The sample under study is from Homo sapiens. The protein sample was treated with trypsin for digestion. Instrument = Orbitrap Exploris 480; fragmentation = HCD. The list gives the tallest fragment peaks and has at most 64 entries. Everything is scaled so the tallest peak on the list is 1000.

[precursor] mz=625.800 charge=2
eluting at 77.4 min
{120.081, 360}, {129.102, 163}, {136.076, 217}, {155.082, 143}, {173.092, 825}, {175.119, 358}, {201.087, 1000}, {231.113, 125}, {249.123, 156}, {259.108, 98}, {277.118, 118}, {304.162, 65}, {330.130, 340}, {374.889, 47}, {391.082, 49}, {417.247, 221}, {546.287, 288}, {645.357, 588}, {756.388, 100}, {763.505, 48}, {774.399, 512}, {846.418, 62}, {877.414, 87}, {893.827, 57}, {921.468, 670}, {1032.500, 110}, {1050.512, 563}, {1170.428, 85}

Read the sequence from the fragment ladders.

Precursor record: m/z 625.800 | charge 2+ | neutral mass 1249.585 Da.

y ions, from the C-terminus, starting at water plus a proton (19.018):
y1 175.119: +156.101 = R
y2 304.162: +129.043 = E
y3 417.247: +113.085 = L/I
y4 546.287: +129.040 = E
y5 645.357: +99.070 = V
y6 774.399: +129.042 = E
y7 921.468: +147.069 = F
y8 1050.512: +129.044 = E
Remainder from the last y ion to MH+: 200.08 = tentatively A + E, or C + P, order unknown

For the b series, read from the N-terminus and start from a proton (1.007):
b2 201.087: +200.080 = tentatively A + E, or C + P, order unknown
b3 330.130: +129.043 = E

These singly charged ions give only part of the sequence: [200.080]EFEVELER. Each L may be isoleucine.

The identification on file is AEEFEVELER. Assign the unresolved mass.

The gap of 200.080 is AE, calculated 200.080.
Total: 1249.583 Da calculated, 1249.585 Da from the precursor.

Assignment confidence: 0.99
Explained peaks: b2 (201.087); a2 (173.092); y7 (921.468); y5 (645.357); y8 (1050.512); y6 (774.399); imm F (120.081); y1 (175.119); b3 (330.130); y4 (546.287); y3 (417.247); int. EF-CO (249.123); int. EF (277.118); y8-H2O (1032.500); y6-H2O (756.388); int. EF-H2O (259.108); y2 (304.162)